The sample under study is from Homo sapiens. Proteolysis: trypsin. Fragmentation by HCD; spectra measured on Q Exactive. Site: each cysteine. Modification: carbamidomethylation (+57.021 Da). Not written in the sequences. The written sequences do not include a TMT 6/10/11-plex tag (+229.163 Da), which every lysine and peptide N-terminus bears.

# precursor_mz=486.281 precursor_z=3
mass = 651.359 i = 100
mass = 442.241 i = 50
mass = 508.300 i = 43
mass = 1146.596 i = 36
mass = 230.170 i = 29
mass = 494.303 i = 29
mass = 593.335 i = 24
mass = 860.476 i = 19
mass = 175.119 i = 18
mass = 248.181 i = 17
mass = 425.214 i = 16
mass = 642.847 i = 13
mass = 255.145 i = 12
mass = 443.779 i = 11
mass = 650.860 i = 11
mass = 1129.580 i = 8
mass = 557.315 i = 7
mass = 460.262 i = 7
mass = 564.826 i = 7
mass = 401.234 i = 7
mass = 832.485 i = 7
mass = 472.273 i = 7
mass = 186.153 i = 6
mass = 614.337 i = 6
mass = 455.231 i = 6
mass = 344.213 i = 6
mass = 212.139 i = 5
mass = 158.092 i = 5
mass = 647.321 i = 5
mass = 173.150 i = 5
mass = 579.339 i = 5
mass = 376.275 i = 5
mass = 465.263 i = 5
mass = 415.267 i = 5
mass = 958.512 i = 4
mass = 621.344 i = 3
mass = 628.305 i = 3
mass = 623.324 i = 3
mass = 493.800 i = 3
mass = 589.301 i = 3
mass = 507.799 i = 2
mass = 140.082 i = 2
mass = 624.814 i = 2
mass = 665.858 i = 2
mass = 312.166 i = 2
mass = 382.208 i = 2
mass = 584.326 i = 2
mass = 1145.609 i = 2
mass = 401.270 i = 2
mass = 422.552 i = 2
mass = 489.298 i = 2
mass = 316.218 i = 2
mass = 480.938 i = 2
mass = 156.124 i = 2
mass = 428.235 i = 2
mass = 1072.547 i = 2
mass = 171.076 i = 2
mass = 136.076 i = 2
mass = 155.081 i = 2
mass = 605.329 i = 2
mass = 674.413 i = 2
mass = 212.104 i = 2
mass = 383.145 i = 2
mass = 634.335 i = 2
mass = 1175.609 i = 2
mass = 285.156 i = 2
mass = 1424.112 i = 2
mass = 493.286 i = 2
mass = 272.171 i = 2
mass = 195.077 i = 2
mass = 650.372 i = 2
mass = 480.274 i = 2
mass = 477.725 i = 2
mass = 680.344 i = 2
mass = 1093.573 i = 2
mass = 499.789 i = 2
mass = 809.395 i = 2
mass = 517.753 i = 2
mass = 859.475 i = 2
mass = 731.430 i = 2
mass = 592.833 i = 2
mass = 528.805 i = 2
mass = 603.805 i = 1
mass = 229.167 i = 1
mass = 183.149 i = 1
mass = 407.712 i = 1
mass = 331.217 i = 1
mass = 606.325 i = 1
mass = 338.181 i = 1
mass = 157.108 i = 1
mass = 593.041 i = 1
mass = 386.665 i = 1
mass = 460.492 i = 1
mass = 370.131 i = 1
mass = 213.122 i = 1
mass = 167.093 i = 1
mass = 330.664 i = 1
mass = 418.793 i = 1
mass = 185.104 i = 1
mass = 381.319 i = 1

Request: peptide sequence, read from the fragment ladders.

With m/z 486.281 and charge 3+, the precursor has a neutral mass of 1455.821 Da.

From the C-terminus, the y series, with water plus one proton (19.018) as its origin:
y1 175.119: +156.101 = R
y2 272.171: +97.052 = P
y? 442.241: +170.070 = an unresolved gap
y? 628.305: +186.064 = a gap that fits W, or A + D, or E + G (order open)
Last y ion to MH+: 828.52 = an unresolved gap

Reading the b ions from the N-terminus, with a proton (1.007) as the start:
b1 344.213: +343.206 = N with the terminal +229.16
b2 401.234: +57.021 = G
b3 472.273: +71.039 = A

Across the two ladders, b 472.273 to the complement of y 628.305: 357.26 = K(+229.16)

Result: NGAK(186.064 Da)(170.070 Da)PR, incomplete where a mass is shown.

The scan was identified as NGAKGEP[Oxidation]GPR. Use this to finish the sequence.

Gap 186.064 -> GE (186.064)
Gap 170.070 -> P[Oxidation]G (170.069)
Its calculated mass is 1455.820 Da, and the precursor gives 1455.821.

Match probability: 90%
Ions assigned: 157.108 = y1-H2O, 158.092 = y1-NH3, 175.119 = y1, 230.170 = tag ion, 255.145 = y2-NH3, 272.171 = y2, 312.166 = y3-NH3, 316.218 = a1, 344.213 = b1, 401.234 = b2, 415.267 = b4 2+, 425.214 = y4-NH3, 442.241 = y4, 443.779 = b5 2+, 472.273 = b3, 480.274 = parent-H2O 3+, 493.286 = y7 2+, 499.789 = b6-NH3 2+, 508.300 = b6 2+, 528.805 = y8 2+, 557.315 = y9 2+, 564.826 = b7 2+, 584.326 = b8-H2O 2+, 593.335 = b8 2+, 628.305 = y6